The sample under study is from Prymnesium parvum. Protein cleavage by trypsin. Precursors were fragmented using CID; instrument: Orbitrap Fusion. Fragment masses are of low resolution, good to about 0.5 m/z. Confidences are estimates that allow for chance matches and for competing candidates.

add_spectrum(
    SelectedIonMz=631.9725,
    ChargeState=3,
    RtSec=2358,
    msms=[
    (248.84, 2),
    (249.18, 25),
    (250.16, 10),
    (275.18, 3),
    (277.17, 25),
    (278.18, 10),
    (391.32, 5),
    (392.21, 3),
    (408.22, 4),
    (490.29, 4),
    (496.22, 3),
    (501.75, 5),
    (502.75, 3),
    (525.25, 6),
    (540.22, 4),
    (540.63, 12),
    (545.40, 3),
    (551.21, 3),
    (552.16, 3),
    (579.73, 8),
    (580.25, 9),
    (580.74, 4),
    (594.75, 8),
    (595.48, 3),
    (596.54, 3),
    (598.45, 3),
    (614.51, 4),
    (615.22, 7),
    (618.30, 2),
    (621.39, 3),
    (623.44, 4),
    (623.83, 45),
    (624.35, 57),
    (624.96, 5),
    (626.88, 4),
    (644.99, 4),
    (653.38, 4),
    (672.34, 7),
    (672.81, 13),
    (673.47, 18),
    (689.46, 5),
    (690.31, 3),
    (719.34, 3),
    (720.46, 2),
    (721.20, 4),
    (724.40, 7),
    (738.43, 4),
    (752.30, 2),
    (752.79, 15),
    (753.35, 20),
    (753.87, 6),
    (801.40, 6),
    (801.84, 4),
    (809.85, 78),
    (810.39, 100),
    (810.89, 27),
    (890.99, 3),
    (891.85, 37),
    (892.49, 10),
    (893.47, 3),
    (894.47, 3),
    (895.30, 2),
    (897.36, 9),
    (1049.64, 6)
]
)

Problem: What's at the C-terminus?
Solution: K (lysine).

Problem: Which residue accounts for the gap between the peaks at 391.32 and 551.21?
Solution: Gap 159.89: cysteine (C) with carbamidomethylation, residue mass 160.03.

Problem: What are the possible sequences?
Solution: IYNC(cam)GERPSQAEIQTK
Assignment confidence: 0.99

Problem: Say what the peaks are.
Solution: 249.18 (a2), 277.17 (b2), 391.32 (b3), 551.21 (b4), 579.73 (y10++), 580.25 (a5), 618.30 (y5), 672.81 (y12++), 689.46 (y6), 719.34 (b6-H2O), 752.79 (y13++), 809.85 (y14++), 890.99 (y15++)

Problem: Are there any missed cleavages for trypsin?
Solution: Missed cleavages: none.

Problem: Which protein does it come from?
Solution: peptidylprolyl isomerase (AB1Y20_004552, A0AB34IYF0), residues 151 to 166.

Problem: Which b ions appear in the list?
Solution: b2, b3 and b4.

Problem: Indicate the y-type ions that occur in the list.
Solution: y5, y6, y10, y12, y13, y14 and y15.